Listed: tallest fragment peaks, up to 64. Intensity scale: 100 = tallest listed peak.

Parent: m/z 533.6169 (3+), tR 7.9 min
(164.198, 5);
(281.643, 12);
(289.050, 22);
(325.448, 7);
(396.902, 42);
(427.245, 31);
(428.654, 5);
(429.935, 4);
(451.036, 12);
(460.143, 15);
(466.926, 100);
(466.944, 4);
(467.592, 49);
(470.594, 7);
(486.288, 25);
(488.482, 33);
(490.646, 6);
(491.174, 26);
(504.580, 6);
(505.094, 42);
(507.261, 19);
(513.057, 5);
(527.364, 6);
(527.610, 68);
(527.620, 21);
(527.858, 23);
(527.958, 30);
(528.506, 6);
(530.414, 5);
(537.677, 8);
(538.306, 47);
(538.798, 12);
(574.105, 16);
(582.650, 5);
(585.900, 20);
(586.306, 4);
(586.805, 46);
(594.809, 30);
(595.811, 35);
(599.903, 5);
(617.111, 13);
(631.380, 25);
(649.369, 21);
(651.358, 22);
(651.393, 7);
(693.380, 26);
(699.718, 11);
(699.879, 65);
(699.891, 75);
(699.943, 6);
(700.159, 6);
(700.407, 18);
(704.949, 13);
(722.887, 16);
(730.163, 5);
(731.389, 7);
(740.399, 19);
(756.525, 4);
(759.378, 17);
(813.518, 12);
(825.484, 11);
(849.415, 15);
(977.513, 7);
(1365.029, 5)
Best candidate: EAPLNPKANREKMT [90%]
Mods: none; Molecular formula: C67H115N21O22S; Precursor mass error: +2.7 ppm; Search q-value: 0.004; Neutral mass: 1597.829 Da; Order not fixed by the main ion series: E1-A2, N5-P6, A8-M13
Ion assignments:
- y7, 849.415
- y8, 977.513
- y10++, 594.809
- y11++, 651.358
- y12++, 699.879
- b13++, 740.399
- y10-NH3++, 586.306
- b5-H2O, 507.261
- b13-H2O++, 731.389
- p-H2O+++, 527.610

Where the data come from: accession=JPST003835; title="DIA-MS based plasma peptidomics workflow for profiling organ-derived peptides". Origin (species): Mus musculus. The workflow contained no protease digestion step. Which instrument? timsTOF HT.